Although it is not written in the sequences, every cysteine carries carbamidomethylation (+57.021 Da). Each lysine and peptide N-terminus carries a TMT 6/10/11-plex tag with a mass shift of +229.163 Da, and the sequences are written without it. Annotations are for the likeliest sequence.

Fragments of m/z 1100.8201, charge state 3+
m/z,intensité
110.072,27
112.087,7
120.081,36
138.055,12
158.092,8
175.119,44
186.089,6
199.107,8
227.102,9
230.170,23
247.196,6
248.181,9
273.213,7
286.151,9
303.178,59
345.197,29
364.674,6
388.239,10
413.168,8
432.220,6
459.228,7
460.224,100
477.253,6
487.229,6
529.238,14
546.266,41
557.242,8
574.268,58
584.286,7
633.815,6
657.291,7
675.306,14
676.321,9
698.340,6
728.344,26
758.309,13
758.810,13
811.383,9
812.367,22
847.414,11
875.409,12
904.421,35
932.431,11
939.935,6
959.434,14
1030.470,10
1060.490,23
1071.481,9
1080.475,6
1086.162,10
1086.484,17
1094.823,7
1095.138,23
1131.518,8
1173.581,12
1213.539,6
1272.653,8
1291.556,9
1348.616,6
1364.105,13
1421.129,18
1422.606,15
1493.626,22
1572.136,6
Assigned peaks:
- y1, 175.119
- y2, 303.178
- y3, 432.220
- y4, 546.266
- y5, 675.306
- y6, 812.367
- y7, 959.434
- y8, 1030.470
- y9, 1131.518
- y10, 1291.556
- y12, 1493.626
- y21 2+, 1213.539
- y24 2+, 1364.105
- y25 2+, 1421.129
- b1, 345.197
- b2, 460.224
- b3, 574.268
- b5, 728.344
- b6, 875.409
- b7, 932.431
- b8, 1060.490
- b9, 1173.581
- b10, 1272.653
- y1-NH3, 158.092
- y2-NH3, 286.151
- y4-NH3, 529.238
- y5-H2O, 657.291
- b3-NH3, 557.242
- a6, 847.414
- precursor-H2O 3+, 1094.823
- precursor-NH3 3+, 1095.138
- int(GQ), 186.089
- int(TP), 199.107
- int(PGFGQ), 487.229
- immonium H, 110.072
- immonium R-NH3, 112.087
- immonium F, 120.081
- tag ion, 230.170
Interpretation: DDNPGFGQLVTPEADAMCTAFHENEQR with a sodium ion in place of a proton (+21.982 Da) (unlocalised), 0.90
Neutral mass: 3299.438 Da

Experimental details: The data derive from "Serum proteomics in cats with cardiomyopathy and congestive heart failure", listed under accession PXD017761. The sample analysed here came from Felis catus. The study looks for serum protein biomarkers of feline primary cardiomyopathy with congestive heart failure. Serum from cats with cardiomyopathy and congestive heart failure, cats with asymptomatic cardiomyopathy and healthy cats was compared by TMT-based quantitative proteomics. Each run is a TMT sixplex pool of five samples plus a pooled internal standard. The protease used was trypsin. The data come from Q Exactive.